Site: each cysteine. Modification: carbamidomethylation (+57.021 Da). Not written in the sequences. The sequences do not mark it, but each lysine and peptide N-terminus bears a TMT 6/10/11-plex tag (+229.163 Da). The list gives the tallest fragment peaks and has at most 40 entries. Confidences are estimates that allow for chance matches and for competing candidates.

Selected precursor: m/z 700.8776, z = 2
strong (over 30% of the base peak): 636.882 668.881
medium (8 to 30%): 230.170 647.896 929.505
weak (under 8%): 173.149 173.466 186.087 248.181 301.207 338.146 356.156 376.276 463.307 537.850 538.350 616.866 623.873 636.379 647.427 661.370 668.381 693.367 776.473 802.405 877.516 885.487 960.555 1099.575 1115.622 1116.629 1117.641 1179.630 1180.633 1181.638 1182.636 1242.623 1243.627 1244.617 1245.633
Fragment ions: {"y_1": 376.276, "y_2": 463.307, "y_4": 647.427, "y_5": 776.473, "y_6": 877.516, "y_7-CH4SO": 960.555, "prec-CH4SO²⁺": 668.881, "cleaved tag": 230.170}
Ranked matches:
- M[+15.9949]M[+15.9949]TEAISK (90%)
PTMs: oxidation on M1 and oxidation on M2 | Chemical formula: C53[13C]8H107N11[15N]2O19S2 | Theoretical neutral mass: 1399.7457 Da | Bond coverage: 5 of 7 | From protein: Fatty acid synthase subunit beta (CTHT_0037750, G0S867) | Measured neutral mass: 1399.741 Da

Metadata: This sample is of Thermochaetoides thermophila origin. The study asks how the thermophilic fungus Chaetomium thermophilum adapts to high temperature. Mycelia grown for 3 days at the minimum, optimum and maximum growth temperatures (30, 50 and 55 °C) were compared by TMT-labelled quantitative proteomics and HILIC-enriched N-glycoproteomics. Sample details: strain: CGMCC 3.17990; material: mycelium; medium: CCM medium; time: 3 days growth; temperature: 30, 50 and 55 °C mixed in one TMT set; fraction: 15. Protein cleavage by trypsin. Instrument and fragmentation method: Q Exactive Plus, HCD.